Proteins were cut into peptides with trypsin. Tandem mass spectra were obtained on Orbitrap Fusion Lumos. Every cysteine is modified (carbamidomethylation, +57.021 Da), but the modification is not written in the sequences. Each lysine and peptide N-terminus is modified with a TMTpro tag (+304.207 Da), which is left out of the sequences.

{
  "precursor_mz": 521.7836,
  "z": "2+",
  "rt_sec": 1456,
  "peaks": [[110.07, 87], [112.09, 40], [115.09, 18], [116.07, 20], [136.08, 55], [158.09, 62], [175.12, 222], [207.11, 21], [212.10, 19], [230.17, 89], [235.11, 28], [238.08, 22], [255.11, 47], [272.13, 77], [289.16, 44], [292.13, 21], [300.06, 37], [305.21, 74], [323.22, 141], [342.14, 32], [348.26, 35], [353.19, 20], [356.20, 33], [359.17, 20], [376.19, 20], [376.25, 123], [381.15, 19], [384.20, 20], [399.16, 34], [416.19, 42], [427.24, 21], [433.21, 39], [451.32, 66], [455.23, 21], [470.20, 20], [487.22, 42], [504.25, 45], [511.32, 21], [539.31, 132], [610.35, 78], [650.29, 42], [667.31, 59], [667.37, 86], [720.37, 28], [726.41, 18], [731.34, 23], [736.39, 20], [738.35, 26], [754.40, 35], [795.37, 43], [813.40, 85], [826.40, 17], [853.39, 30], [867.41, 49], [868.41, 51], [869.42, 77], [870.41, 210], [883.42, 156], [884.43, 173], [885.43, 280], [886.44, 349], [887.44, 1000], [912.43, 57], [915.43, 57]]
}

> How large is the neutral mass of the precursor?
The neutral mass is 1041.553 Da, from (m/z − 1.00728) × 2.

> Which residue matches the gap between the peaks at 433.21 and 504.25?
The match is alanine (A): gap 71.04, residue mass 71.04.

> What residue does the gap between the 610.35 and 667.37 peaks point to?
Subtraction gives 57.02, which matches the residue mass of glycine (G) (57.02).

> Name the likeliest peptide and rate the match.
AYAGSNR
Estimated confidence: 99%

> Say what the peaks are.
175.12 = y1 +R; 289.16 = y2 +N; 376.19 = y3 +S; 433.21 = y4 +G; 504.25 = y5 +A; 667.31 = y6 +Y; 376.25 = b1 +A; 539.31 = b2 +Y; 610.35 = b3 +A; 667.37 = b4 +G; 754.40 = b5 +S; 158.09 = y1-NH3; 272.13 = y2-NH3; 359.17 = y3-NH3; 416.19 = y4-NH3; 487.22 = y5-NH3; 650.29 = y6-NH3; 736.39 = b5-H2O; 348.26 = a1; 511.32 = a2; 726.41 = a5; 292.13 = YAG internal; 112.09 = imm R-NH3; 136.08 = imm Y; 305.21 = whole tag

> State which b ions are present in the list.
b1, b2, b3, b4 and b5.

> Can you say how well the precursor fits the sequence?
From the calculated m/z, 521.7837, an error of -0.1 ppm follows.

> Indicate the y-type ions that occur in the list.
y1, y2, y3, y4, y5 and y6.

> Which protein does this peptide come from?
26S proteasome non-ATPase regulatory subunit 2 (Psmd2, Q8VDM4), residues 488 to 494.